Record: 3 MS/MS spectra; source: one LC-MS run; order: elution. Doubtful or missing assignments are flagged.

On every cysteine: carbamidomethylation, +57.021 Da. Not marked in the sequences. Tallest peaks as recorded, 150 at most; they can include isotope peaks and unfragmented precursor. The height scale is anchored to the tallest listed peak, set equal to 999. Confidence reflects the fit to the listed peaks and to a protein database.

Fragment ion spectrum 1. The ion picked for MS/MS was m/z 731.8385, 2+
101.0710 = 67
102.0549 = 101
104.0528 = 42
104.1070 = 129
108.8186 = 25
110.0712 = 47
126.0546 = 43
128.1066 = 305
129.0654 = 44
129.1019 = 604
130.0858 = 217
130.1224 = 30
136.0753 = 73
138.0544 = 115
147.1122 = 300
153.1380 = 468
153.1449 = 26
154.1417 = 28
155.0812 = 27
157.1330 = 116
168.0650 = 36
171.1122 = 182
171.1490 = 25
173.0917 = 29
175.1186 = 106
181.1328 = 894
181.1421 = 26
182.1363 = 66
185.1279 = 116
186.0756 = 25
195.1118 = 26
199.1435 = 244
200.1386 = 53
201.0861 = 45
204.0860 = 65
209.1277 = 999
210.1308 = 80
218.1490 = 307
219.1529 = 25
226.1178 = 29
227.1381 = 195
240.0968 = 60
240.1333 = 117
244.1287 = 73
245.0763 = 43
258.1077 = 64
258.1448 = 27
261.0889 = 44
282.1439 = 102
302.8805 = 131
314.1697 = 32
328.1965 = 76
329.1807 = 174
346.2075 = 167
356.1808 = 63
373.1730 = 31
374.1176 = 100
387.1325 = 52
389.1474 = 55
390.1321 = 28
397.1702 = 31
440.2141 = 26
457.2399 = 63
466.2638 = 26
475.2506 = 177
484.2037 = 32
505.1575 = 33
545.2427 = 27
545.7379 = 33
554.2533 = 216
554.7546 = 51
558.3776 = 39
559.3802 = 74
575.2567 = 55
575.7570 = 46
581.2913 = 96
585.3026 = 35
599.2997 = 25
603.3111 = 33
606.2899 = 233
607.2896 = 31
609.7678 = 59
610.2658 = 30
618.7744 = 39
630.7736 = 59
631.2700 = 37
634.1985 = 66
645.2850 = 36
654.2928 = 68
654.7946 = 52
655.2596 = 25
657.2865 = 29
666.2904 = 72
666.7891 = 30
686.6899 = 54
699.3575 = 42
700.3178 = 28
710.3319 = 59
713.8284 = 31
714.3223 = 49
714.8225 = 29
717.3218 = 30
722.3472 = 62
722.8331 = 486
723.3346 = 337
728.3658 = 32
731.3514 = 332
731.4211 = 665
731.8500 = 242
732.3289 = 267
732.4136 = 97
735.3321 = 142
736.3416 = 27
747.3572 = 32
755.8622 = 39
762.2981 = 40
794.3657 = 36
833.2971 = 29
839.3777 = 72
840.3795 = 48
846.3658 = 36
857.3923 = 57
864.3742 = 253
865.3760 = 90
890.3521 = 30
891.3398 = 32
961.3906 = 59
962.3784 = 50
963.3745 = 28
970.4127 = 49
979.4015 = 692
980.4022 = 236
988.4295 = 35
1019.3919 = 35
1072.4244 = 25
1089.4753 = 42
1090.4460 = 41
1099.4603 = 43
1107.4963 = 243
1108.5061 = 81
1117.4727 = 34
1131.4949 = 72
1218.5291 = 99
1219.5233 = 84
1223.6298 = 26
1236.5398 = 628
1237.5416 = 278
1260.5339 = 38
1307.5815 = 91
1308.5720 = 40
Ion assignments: b(2)-18 209.1277, y(8) 979.4015, y(10) 1236.5398, y(1)-18 129.1019, precursor-18^2+ 722.8331, precursor-18^2+ M+1 723.3346, y(2) 218.1490, a(1) 128.1066, y(1) 147.1122, y(10) M+1 1237.5416, y(7) 864.3742, a(2) 199.1435, y(9) 1107.4963, y(8) M+1 980.4022, y(5) 606.2899, y(1)-17 130.0858, y(9)^2+ 554.2533, b(2) 227.1381, y(4) 475.2506, y(3)-17 329.1807, y(3) 346.2075, y(6) 735.3321, int. EK-18 240.1333, imm. E 102.0549, int. DEE 374.1176, y(10)-18 1218.5291, b(5)-18 581.2913, y(11) 1307.5815, y(7) M+1 865.3760, y(10)-18 M+1 1219.5233, y(9) M+1 1108.5061, b(2)-18 M+1 210.1308, y(3)-18 328.1965, int. KD 244.1287, b(7)-18 839.3777, y(11)^2+ 654.2928, imm. Q 101.0710, int. EQ 258.1077, y(4)-18 457.2399, b(3) 356.1808, int. EQ-18 240.0968, y(10)-18^2+ 609.7678, b(6)-18 710.3319, y(8)-18 961.3906, b(7) 857.3923, int. MEQ 389.1474, y(2)-18 200.1386, y(11)^2+ M+1 654.7946, y(9)^2+ M+1 554.7546, y(8)-17 962.3784, b(8)-18 970.4127, b(7)-18 M+1 840.3795, int. AE 201.0861, int. EM 261.0889, int. DE 245.0763, b(9)-18 1099.4603, imm. M 104.0528, y(9)-18 1089.4753, y(10)^2+ 618.7744, y(11)-18^2+ 645.2850, y(7)-18 846.3658, b(8) 988.4295, b(9) 1117.4727, int. DEEM 505.1575, y(9)-17^2+ 545.7379, y(5) M+1 607.2896, int. EKD 373.1730, y(10)-18^2+ M+1 610.2658, y(6)-18 717.3218, int. AE-28 173.0917, int. EEM 390.1321, y(8)-17 M+1 963.3745, y(6) M+1 736.3416, y(9)-18^2+ 545.2427, int. EK 258.1448, b(4)-18 466.2638, b(5) 599.2997, y(2) M+1 219.1529
Best candidate: (ac)-LAEKDEEMEQAK
Certainty: fairly confident, 85%
Chemical formula: C60H99N15O25S | Cleavages seen: 11 of 11

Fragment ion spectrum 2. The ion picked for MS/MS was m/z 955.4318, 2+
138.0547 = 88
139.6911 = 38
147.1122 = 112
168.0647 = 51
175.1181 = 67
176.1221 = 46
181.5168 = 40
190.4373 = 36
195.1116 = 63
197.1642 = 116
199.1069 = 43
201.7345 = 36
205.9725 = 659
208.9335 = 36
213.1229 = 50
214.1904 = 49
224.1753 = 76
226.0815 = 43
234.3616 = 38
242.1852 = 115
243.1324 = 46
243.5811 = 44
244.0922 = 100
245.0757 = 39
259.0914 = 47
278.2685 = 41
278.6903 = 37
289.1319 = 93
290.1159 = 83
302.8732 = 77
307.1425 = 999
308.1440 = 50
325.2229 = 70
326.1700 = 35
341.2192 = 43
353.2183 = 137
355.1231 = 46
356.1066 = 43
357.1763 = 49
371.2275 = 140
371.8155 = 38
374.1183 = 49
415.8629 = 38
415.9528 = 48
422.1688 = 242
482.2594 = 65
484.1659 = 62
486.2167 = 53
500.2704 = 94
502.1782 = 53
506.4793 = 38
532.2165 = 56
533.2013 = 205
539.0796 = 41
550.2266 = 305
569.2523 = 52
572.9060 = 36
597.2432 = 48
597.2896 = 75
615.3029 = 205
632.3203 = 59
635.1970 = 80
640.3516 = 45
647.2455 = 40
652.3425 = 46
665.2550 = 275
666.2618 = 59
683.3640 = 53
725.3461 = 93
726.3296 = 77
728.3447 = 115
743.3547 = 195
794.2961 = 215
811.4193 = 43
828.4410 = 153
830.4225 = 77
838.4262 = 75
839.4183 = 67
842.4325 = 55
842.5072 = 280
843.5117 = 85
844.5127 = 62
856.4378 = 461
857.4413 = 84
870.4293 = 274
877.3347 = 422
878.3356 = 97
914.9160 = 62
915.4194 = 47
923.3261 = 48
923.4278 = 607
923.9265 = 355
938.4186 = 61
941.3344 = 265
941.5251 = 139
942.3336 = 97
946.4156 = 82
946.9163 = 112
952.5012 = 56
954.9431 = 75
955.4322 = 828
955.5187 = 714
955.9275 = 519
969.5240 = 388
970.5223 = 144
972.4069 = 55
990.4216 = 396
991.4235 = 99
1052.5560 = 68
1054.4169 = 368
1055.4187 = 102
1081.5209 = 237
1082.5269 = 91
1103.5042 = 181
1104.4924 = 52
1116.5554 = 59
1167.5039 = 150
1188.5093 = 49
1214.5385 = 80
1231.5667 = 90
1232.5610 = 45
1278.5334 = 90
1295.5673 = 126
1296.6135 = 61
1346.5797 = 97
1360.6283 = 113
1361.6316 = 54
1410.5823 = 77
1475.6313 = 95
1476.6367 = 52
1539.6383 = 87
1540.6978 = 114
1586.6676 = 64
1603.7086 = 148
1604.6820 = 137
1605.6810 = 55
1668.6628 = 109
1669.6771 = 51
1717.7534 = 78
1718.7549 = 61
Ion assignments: y(2) 307.1425, precursor^2+ 955.4322, precursor-64^2+ 923.4278, precursor^2+ M+1 955.9275, b(7) 856.4378, y(7)-64 877.3347, y(8)-64 990.4216, b(8) 969.5240, y(8) 1054.4169, precursor-64^2+ M+1 923.9265, y(4) 550.2266, y(5) 665.2550, y(7) 941.3344, y(3) 422.1688, y(6) 794.2961, b(5) 615.3029, y(4)-17 533.2013, b(6) 743.3547, y(9)-64 1103.5042, a(7) 828.4410, y(9) 1167.5039, b(13) 1603.7086, b(8) M+1 970.5223, b(3) 371.2275, a(8) 941.5251, b(3)-18 353.2183, y(10) 1295.5673, b(2) 242.1852, b(11) 1360.6283, y(1) 147.1122, precursor-17^2+ 946.9163, y(13) 1668.6628, y(8) M+1 1055.4187, int. DQ 244.0922, y(8)-64 M+1 991.4235, y(11)-64 1346.5797, y(7)-64 M+1 878.3356, y(7) M+1 942.3336, y(12)-64 1475.6313, b(4) 500.2704, b(6)-18 725.3461, y(2)-18 289.1319, y(10)-64 1231.5667, y(10)-17 1278.5334, y(12) 1539.6383, b(7) M+1 857.4413, y(2)-17 290.1159, precursor-18^2+ 946.4156, y(14)-64 1717.7534, y(11) 1410.5823, b(6)-17 726.3296, b(2)-18 224.1753, b(7)-18 838.4262, b(5)-18 597.2896, b(9)-64 1052.5560, b(7)-17 839.4183, b(4)-18 482.2594, y(14)-64 M+1 1718.7549, y(5) M+1 666.2618, b(9) 1116.5554, b(8)-17 952.5012, y(4)-18 532.2165, b(11) M+1 1361.6316, int. EDQI 486.2167, int. EEDQ 502.1782, y(12)-64 M+1 1476.6367, y(13) M+1 1669.6771, y(2) M+1 308.1440, int. DQI 357.1763, a(2) 214.1904, int. EED 374.1183, y(7)-18 923.3261, int. EE 259.0914, int. LE 243.1324, y(10)-64 M+1 1232.5610, int. EED-18 356.1066, y(5)-18 647.2455, int. ED 245.0757
Best candidate: KLEEDQIIM(ox)EDQN(deam)CK
Certainty: confident, 99%
Chemical formula: C77H128N20O32S2 | Cleavages seen: 13 of 14 | Protein: Myosin-9 (Myh9, Q8VDD5) | Taxon: Mus musculus

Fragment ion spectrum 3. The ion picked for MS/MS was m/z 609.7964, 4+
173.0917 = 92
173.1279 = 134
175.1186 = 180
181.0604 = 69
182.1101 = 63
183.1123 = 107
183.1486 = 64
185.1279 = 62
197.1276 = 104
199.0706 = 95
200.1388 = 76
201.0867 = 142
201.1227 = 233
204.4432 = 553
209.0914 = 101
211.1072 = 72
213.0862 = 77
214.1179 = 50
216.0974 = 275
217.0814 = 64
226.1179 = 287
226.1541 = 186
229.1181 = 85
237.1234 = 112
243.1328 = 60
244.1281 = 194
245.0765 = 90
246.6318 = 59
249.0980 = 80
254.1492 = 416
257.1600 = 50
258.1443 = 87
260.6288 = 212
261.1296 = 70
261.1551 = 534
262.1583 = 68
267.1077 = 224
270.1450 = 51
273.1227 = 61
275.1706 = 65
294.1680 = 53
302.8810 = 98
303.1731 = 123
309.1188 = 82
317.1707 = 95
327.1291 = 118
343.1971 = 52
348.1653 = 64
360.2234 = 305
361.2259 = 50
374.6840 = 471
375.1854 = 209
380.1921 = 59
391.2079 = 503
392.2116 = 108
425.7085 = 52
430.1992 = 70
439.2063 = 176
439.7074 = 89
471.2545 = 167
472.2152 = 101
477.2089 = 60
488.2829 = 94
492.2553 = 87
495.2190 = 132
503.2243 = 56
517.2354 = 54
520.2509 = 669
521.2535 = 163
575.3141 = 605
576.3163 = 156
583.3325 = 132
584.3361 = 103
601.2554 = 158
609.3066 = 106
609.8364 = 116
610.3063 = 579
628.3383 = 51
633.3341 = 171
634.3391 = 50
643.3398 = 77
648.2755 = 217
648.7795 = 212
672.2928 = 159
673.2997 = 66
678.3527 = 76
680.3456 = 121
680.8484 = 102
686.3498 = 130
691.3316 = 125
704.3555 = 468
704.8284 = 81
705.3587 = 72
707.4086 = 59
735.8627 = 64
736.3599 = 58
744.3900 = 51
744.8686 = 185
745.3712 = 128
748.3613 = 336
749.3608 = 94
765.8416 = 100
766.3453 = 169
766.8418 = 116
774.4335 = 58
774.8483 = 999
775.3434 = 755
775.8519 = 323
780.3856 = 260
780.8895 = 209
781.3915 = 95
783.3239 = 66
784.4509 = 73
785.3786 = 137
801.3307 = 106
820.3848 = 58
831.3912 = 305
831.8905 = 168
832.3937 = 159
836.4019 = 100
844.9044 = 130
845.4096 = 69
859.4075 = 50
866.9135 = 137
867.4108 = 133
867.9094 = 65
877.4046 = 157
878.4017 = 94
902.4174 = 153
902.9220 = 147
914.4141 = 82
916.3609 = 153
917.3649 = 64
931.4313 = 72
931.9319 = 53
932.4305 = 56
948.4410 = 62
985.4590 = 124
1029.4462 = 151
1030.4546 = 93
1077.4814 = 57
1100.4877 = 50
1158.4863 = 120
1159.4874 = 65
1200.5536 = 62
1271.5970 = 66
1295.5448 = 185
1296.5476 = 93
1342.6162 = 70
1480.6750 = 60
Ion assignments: b(13)^2+ 774.8483, b(13)^2+ M+1 775.3434, b(4) 520.2509, y(5) 575.3141, y(2) 261.1551, b(3) 391.2079, b(6)^2+ 374.6840, y(6) 704.3555, b(2) 254.1492, b(6) 748.3613, b(13)^2+ M+2 775.8519, b(14)^2+ 831.3912, y(3) 360.2234, int. SQ 216.0974, y(14)^2+ 780.3856, int. LD-28 201.1227, int. HE 267.1077, b(4)^2+ 260.6288, b(6)^2+ M+1 375.1854, y(14)^2+ M+1 780.8895, y(2)-17 244.1281, a(2) 226.1541, y(13)^2+ 744.8686, b(7)^2+ 439.2063, b(5) 633.3341, b(13)-18^2+ M+1 766.3453, b(14)^2+ M+1 831.8905, y(4)-17 471.2545, b(4) M+1 521.2535, b(14)^2+ M+2 832.3937, b(7) 877.4046, y(5) M+1 576.3163, y(16)^2+ 902.4174, y(16)^2+ M+1 902.9220, int. EA 201.0867, b(15)^2+ 866.9135, b(15)^2+ M+1 867.4108, int. HELD 495.2190, y(6)-18 686.3498, y(15)^2+ 844.9044, y(13)^2+ M+1 745.3712, y(12)^2+ 680.3456, b(13)-18^2+ M+2 766.8418, b(2)-17 237.1234, b(3) M+1 392.2116, y(12)^2+ M+1 680.8484, int. ERAD 472.2152, b(13)-18^2+ 765.8416, y(14)^2+ M+2 781.3915, b(5)^2+ 317.1707, int. ES-18 199.0706, y(4) 488.2829, b(7) M+1 878.4017, b(6) M+1 749.3608, int. EA-28 173.0917, int. DE 245.0765, b(7)^2+ M+1 439.7074, a(4) 492.2553, int. LD 229.1181, int. HE-18 249.0980, y(6) M+1 705.3587, b(16)^2+ 931.4313, b(4)^2+ M+1 261.1296, b(7)-18^2+ 430.1992, y(15)^2+ M+1 845.4096, y(2) M+1 262.1583, b(15)^2+ M+2 867.9094, int. ES 217.0814, y(13)-18^2+ 735.8627, int. IA 185.1279, b(8) 948.4410, int. EL 243.1328, int. HEL 380.1921, y(13)-18^2+ M+1 736.3599, b(9) 1077.4814, b(16)^2+ M+2 932.4305, b(4)-17 503.2243, b(16)^2+ M+1 931.9319, y(3)-17 343.1971, int. VN 214.1179, y(3) M+1 361.2259, b(5) M+1 634.3391
Best candidate: (+26)-VQHELDEAEERADIAESQVNK
Certainty: leaning, 80%

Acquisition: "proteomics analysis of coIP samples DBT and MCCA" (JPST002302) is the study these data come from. The sample analysed here came from Mus musculus. The sample: genotype: wild type; treatment: anti-MCCA antibody pull-down. The digestion used trypsin. Instrument and fragmentation method: Q Exactive, HCD.